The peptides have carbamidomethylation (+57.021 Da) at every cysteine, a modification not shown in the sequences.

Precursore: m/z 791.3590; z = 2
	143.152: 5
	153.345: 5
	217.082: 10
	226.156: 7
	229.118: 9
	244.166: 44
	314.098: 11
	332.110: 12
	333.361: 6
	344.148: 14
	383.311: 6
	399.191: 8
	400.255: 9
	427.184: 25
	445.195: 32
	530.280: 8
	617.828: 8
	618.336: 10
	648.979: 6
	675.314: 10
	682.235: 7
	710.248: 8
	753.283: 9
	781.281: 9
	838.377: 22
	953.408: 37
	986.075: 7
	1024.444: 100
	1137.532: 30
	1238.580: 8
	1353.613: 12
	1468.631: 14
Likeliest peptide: IDDTLAN[Deamidated]YCDGVPK
Probability: 99%
Modified residues: deamidation on N7
Precursor error: +0.4 ppm
Bond coverage: 10 of 13
Source protein: NAD-specific glutamate dehydrogenase (gdhB, A0A0D8FYP6)
Location: 420-433
Taxon: Ferrimicrobium acidiphilum
Order not fixed by the main ion series: C9-D10, G11-V12, P13-K14
Peak assignments: 217.08 internal-DT, 226.16 y2-H2O, 229.12 b2, 244.17 y2, 314.10 internal-DDT-H2O, 332.11 internal-DDT, 344.15 b3, 400.26 y4, 427.18 b4-H2O, 445.20 b4, 675.31 y6, 838.38 y7, 953.41 y8, 1024.44 y9, 1137.53 y10, 1238.58 y11, 1353.61 y12, 1468.63 y13

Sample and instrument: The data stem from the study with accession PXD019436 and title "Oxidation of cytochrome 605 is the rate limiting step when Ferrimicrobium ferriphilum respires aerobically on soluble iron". The biological material was derived from Ferrimicrobium acidiphilum DSM 19497. Sample details: strain: DSM 19497; material: cells. Protease used: trypsin. Instrument = Orbitrap Fusion; fragmentation = HCD.